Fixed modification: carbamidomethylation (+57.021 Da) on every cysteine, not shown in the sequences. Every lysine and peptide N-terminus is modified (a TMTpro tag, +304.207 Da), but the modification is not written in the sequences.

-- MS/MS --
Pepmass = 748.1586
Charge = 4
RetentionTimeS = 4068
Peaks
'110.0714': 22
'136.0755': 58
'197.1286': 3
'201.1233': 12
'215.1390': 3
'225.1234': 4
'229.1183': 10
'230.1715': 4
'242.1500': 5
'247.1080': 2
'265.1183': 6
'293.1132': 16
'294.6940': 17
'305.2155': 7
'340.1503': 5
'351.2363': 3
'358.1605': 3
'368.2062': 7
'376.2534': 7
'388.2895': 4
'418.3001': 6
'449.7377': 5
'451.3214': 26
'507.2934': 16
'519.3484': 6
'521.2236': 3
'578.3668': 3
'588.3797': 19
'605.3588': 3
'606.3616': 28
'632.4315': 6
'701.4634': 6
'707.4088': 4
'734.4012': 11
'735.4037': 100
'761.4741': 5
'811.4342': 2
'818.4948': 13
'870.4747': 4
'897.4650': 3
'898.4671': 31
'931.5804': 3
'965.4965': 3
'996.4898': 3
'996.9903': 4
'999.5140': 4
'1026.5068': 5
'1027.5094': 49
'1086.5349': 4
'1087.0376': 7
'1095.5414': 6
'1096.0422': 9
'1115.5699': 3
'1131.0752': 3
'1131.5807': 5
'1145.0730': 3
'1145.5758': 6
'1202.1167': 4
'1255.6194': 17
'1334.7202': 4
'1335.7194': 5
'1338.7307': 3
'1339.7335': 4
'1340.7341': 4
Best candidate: LTLEGLEEDDDDRVSPTVLHK [very strong]
PTMs: only the fixed ones; Error: +5.1 ppm; Intensity explained: 28%; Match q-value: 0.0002; From protein: Glycerophosphocholine phosphodiesterase GPCPD1 (GPCPD1, Q9NPB8); Position in protein: 161-181; Measured neutral mass: 2988.605 Da; Stretches of unproven order: E8-S15, P16-T17
Ion assignments: 110.0714 (imm. H), 294.6940 (y2²⁺), 305.2155 (whole tag), 351.2363 (y3²⁺), 418.3001 (b1), 451.3214 (y1), 519.3484 (b2), 588.3797 (y2), 632.4315 (b3), 701.4634 (y3), 761.4741 (b4), 818.4948 (b5), 931.5804 (b6), 965.4965 (y14²⁺), 996.4898 (b15²⁺), 996.9903 (b15²⁺ 13C), 1086.5349 (b17-H2O²⁺), 1087.0376 (b17-NH3²⁺), 1095.5414 (b17²⁺), 1096.0422 (b17²⁺ 13C), 1145.0730 (b18²⁺), 1145.5758 (b18²⁺ 13C)

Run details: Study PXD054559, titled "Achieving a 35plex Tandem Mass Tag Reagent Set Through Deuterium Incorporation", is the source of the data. The origin of the sample is Homo sapiens. Digestion protease: trypsin. Fragmentation was done with HCD.